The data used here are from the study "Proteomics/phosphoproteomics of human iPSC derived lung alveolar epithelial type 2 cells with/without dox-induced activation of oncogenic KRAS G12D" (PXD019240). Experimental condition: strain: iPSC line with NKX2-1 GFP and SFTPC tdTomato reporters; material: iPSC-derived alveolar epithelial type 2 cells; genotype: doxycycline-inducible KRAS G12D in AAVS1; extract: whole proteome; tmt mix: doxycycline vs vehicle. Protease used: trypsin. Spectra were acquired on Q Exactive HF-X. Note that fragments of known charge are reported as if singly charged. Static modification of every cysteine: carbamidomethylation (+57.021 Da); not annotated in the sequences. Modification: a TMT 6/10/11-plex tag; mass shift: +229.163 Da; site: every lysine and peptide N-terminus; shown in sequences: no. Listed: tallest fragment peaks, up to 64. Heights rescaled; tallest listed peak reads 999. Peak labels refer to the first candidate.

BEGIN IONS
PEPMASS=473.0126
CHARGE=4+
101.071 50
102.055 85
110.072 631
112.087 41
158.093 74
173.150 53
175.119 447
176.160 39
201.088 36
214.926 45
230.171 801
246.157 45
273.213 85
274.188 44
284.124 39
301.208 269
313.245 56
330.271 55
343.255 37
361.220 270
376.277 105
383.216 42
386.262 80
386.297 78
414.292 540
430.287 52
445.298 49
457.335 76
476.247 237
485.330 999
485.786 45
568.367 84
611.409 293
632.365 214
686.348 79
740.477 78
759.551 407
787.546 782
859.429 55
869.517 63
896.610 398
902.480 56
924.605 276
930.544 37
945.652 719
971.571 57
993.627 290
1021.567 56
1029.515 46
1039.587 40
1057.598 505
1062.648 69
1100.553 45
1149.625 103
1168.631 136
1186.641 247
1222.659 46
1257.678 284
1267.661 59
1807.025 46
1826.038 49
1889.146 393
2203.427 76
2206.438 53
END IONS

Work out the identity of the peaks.
* 102.055 = imm E
* 110.072 = imm H
* 112.087 = imm R-NH3
* 158.093 = y(1)-NH3
* 175.119 = y(1)
* 201.088 = int AE
* 230.171 = cleaved tag
* 246.157 = y(2)
* 273.213 = a(1)
* 301.208 = b(1)
* 383.216 = y(3)
* 386.297 = a(2)
* 414.292 = b(2)
* 457.335 = a(3)
* 485.330 = b(3)
* 485.786 = y(6)^2
* 568.367 = b(4)-CH4SO
* 632.365 = b(4)
* 740.477 = y(4)
* 869.517 = y(5)
* 1039.587 = y(7)-H2O
* 1057.598 = y(7)
* 1168.631 = y(8)-H2O
* 1186.641 = y(8)
* 1257.678 = y(9)

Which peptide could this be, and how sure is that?
ALAM[+15.9949]AESTEKHAR (prob. 0.99)

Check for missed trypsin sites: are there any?
After K10; 1 in total.

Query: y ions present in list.
y1, y2, y3, y4, y5, y6, y7, y8 and y9.